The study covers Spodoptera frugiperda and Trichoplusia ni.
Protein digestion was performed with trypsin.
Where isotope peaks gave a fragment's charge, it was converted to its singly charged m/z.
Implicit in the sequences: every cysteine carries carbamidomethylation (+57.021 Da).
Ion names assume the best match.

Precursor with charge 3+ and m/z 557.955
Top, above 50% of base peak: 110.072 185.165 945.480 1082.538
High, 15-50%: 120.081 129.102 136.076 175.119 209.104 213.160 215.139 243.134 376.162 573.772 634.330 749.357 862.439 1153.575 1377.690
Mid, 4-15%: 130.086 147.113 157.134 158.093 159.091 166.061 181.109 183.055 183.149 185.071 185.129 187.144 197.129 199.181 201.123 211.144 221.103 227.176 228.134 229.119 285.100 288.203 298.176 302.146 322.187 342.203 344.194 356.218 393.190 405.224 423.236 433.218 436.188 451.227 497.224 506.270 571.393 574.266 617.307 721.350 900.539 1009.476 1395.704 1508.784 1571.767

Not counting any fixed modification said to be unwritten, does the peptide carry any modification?
Yes, the peptide is modified: oxidation on M7 and dioxidation on W12.

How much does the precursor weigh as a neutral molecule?
Multiplying (m/z − 1.00728) by 3 gives a neutral mass of 1670.843 Da.

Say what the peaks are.
175.119 y1+ +R
393.190 y2+ +W[Dioxidation]
506.270 y3+ +L
634.330 y4+ +Q
749.357 y5+ +D
862.439 y6+ +L
1009.476 y7+ +M[Oxidation]
573.772 y8++ +H
213.160 b2+ +VL
342.203 b3+ +E
158.093 y1-NH3+
376.162 y2-NH3+
617.307 y4-NH3+
945.480 y7-CH4SO+
1082.538 y8-CH4SO+
1153.575 y9-CH4SO+
1395.704 y11-CH4SO+
721.350 y11-H2O++
1508.784 y12-CH4SO+
185.165 a2+
157.134 int LA-CO
181.109 int AH-CO
185.129 int LA
201.123 int LD-CO
209.104 int AH
215.139 int LE-CO
229.119 int LD
243.134 int LE
285.100 int HM[Oxidation]
322.187 int LAH
356.218 int LEL
451.227 int ELAH
110.072 Imm-H
159.091 Imm-W

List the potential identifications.
#1 VLELAHM[Oxidation]LDQLW[Dioxidation]R | 0.90

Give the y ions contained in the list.
y1, y2, y3, y4, y5, y6, y7 and y8.

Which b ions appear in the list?
b2 and b3.